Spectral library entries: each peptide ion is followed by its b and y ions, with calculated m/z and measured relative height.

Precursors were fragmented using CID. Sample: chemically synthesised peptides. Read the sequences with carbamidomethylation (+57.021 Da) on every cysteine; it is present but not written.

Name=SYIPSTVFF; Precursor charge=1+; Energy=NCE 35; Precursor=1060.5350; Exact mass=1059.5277
mass | rel. int. | assignment
:-: | :-: | :-:
313.155 | 4 | y2
412.223 | 2 | y3
548.271 | 9 | b5
600.303 | 1 | y5
649.319 | 7 | b6
697.356 | 77 | y6
748.388 | 58 | b7
810.440 | 12 | y7
895.456 | 100 | b8
973.503 | 3 | y8

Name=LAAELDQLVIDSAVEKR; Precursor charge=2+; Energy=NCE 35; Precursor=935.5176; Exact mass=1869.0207
mass | rel. int. | assignment
:-: | :-: | :-:
303.214 | 7 | y2
385.208 | 3 | b4
432.257 | 7 | y3
459.256 | 3 | y8(2+)
498.292 | 4 | b5
508.790 | 4 | y9(2+)
531.325 | 7 | y4
565.332 | 2 | y10(2+)
602.362 | 7 | y5
613.319 | 11 | b6
629.362 | 5 | y11(2+)
686.875 | 7 | y12(2+)
689.394 | 64 | y6
741.378 | 15 | b7
743.417 | 15 | y13(2+)
804.421 | 41 | y7
843.457 | 28 | y15(2+)
848.462 | 8 | b16(2+)
854.462 | 22 | b8
878.976 | 14 | y16(2+)
917.505 | 100 | y8
953.530 | 16 | b9
1016.573 | 50 | y9
1066.614 | 10 | b10
1129.658 | 26 | y10
1181.641 | 15 | b11
1257.716 | 28 | y11
1268.673 | 4 | b12
1339.710 | 2 | b13
1372.743 | 13 | y12
1438.779 | 3 | b14
1485.827 | 6 | y13
1567.821 | 2 | b15
1614.870 | 1 | y14
1685.907 | 1 | y15
1695.916 | 5 | b16

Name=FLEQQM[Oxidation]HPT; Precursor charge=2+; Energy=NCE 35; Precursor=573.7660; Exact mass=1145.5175
mass | rel. int. | assignment
:-: | :-: | :-:
217.118 | 11 | y2
261.160 | 41 | b2
315.139 | 5 | y5(2+)
354.177 | 18 | y3
379.169 | 2 | y6(2+)
390.202 | 17 | b3
443.690 | 38 | y7(2+)
465.711 | 3 | b7(2+)
500.232 | 26 | y8(2+)
501.213 | 35 | y4
514.237 | 18 | b8(2+)
518.261 | 10 | b4
629.271 | 26 | y5
646.320 | 9 | b5
757.330 | 38 | y6
793.355 | 9 | b6
886.372 | 100 | y7
930.414 | 17 | b7
999.456 | 2 | y8
1027.467 | 3 | b8

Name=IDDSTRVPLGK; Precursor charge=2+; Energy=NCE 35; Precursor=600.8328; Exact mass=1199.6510
mass | rel. int. | assignment
:-: | :-: | :-:
204.134 | 9 | y2
229.118 | 3 | b2
257.173 | 1 | y5(2+)
317.218 | 3 | y3
335.224 | 1 | y6(2+)
344.145 | 3 | b3
385.748 | 1 | y7(2+)
394.201 | 1 | b7(2+)
414.271 | 32 | y4
429.264 | 31 | y8(2+)
431.177 | 1 | b4
442.727 | 2 | b8(2+)
486.777 | 100 | y9(2+)
499.269 | 1 | b9(2+)
513.340 | 8 | y5
527.780 | 1 | b10(2+)
532.225 | 1 | b5
544.291 | 23 | y10(2+)
669.441 | 6 | y6
688.326 | 13 | b6
770.488 | 8 | y7
787.394 | 39 | b7
857.520 | 7 | y8
884.447 | 3 | b8
972.547 | 12 | y9
997.531 | 26 | b9
1054.553 | 14 | b10
1087.574 | 6 | y10

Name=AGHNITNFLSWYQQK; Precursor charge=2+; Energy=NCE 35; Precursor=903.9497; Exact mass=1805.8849
mass | rel. int. | assignment
:-: | :-: | :-:
266.125 | 2 | b3
275.171 | 3 | y2
380.168 | 7 | b4
403.230 | 4 | y3
428.209 | 1 | b8(2+)
493.252 | 19 | b5
528.267 | 1 | b10(2+)
550.282 | 1 | y8(2+)
566.293 | 23 | y4
594.299 | 11 | b6
607.304 | 1 | y9(2+)
621.307 | 1 | b11(2+)
702.838 | 2 | b12(2+)
708.342 | 9 | b7
714.370 | 1 | y11(2+)
752.373 | 18 | y5
766.868 | 4 | b13(2+)
771.391 | 3 | y12(2+)
830.897 | 7 | b14(2+)
839.405 | 100 | y6
855.411 | 15 | b8
868.431 | 6 | y14(2+)
952.489 | 23 | y7
968.495 | 30 | b9
1055.527 | 12 | b10
1099.557 | 16 | y8
1213.600 | 25 | y9
1241.606 | 17 | b11
1314.648 | 52 | y10
1404.670 | 19 | b12
1427.732 | 14 | y11
1532.728 | 7 | b13
1541.775 | 17 | y12
1660.787 | 3 | b14
1678.834 | 1 | y13

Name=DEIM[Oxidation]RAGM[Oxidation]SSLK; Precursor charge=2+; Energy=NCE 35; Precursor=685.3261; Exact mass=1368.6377
mass | rel. int. | assignment
:-: | :-: | :-:
245.077 | 6 | b2
260.197 | 5 | y2
347.229 | 4 | y3
355.181 | 1 | y7(2+)
358.161 | 3 | b3
366.671 | 1 | b6(2+)
395.182 | 1 | b7(2+)
433.232 | 1 | y8(2+)
434.261 | 9 | y4
468.699 | 4 | b8(2+)
506.749 | 1 | y9(2+)
512.215 | 2 | b9(2+)
555.731 | 2 | b10(2+)
563.291 | 45 | y10(2+)
581.296 | 5 | y5
612.273 | 7 | b11(2+)
627.813 | 100 | y11(2+)
638.318 | 11 | y6
661.297 | 9 | b5
709.355 | 8 | y7
732.334 | 6 | b6
789.356 | 3 | b7
865.456 | 2 | y8
936.391 | 9 | b8
1012.491 | 3 | y9
1023.423 | 4 | b9
1110.455 | 10 | b10
1125.575 | 1 | y10
1223.539 | 23 | b11

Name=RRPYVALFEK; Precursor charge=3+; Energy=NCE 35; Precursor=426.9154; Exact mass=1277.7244
mass | rel. int. | assignment
:-: | :-: | :-:
138.581 | 1 | y2(2+)
147.113 | 7 | y1
157.108 | 1 | b2(2+)
212.116 | 1 | y3(2+)
268.658 | 1 | y4(2+)
276.155 | 2 | y2
287.166 | 1 | b4(2+)
304.176 | 1 | y5(2+)
313.210 | 1 | b2
336.701 | 1 | b5(2+)
372.219 | 7 | b6(2+)
410.262 | 1 | b3
423.224 | 1 | y3
428.761 | 1 | b7(2+)
435.242 | 1 | y7(2+)
483.768 | 1 | y8(2+)
502.295 | 37 | b8(2+)
536.308 | 1 | y4
561.819 | 1 | y9(2+)
566.817 | 100 | b9(2+)
573.326 | 1 | b4
607.345 | 2 | y5
672.394 | 1 | b5
706.413 | 1 | y6
743.431 | 1 | b6
856.515 | 1 | b7
869.477 | 1 | y7
966.529 | 1 | y8

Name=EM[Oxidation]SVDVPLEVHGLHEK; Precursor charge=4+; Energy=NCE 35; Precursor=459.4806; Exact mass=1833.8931
mass | rel. int. | assignment
:-: | :-: | :-:
147.113 | 1 | y1
176.104 | 1 | y4(3+)
195.111 | 1 | y5(3+)
207.111 | 1 | y3(2+)
276.155 | 1 | y2
277.085 | 1 | b2
292.164 | 1 | y5(2+)
354.529 | 1 | y9(3+)
360.693 | 1 | y6(2+)
364.117 | 1 | b3
386.880 | 100 | y10(3+)
410.227 | 1 | y7(2+)
413.214 | 1 | y3
419.903 | 4 | y11(3+)
463.186 | 1 | b4
474.749 | 3 | y8(2+)
491.268 | 1 | y13(3+)
520.279 | 2 | y14(3+)
520.589 | 2 | b14(3+)
526.298 | 1 | y4
531.291 | 8 | y9(2+)
563.603 | 1 | b15(3+)
569.291 | 1 | y15(3+)
578.213 | 26 | b5
579.817 | 78 | y10(2+)
583.320 | 1 | y5
626.798 | 1 | b11(2+)
629.351 | 1 | y11(2+)
655.308 | 1 | b12(2+)
677.281 | 11 | b6
686.865 | 2 | y12(2+)
720.379 | 1 | y6
736.399 | 1 | y13(2+)
774.334 | 1 | b7
779.915 | 1 | y14(2+)
780.380 | 1 | b14(2+)
819.447 | 1 | y7
853.433 | 1 | y15(2+)
887.418 | 1 | b8

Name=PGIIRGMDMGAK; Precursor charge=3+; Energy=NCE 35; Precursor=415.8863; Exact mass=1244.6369
mass | rel. int. | assignment
:-: | :-: | :-:
138.089 | 1 | y3(2+)
147.113 | 5 | y1
155.081 | 7 | b2
218.150 | 1 | y2
261.123 | 2 | y5(2+)
268.166 | 4 | b3
269.179 | 4 | b5(2+)
275.171 | 2 | y3
297.690 | 1 | b6(2+)
326.643 | 1 | y6(2+)
355.154 | 1 | y7(2+)
363.210 | 1 | b7(2+)
381.250 | 4 | b4
406.212 | 46 | y4
420.723 | 12 | b8(2+)
433.205 | 3 | y8(2+)
486.244 | 1 | b9(2+)
489.747 | 24 | y9(2+)
514.754 | 6 | b10(2+)
521.239 | 3 | y5
537.351 | 4 | b5
546.289 | 42 | y10(2+)
550.273 | 4 | b11(2+)
574.799 | 100 | y11(2+)
594.372 | 1 | b6
652.279 | 1 | y6
709.301 | 2 | y7
725.413 | 1 | b7
840.440 | 1 | b8
865.402 | 1 | y8
971.480 | 1 | b9
978.486 | 1 | y9
1028.502 | 2 | b10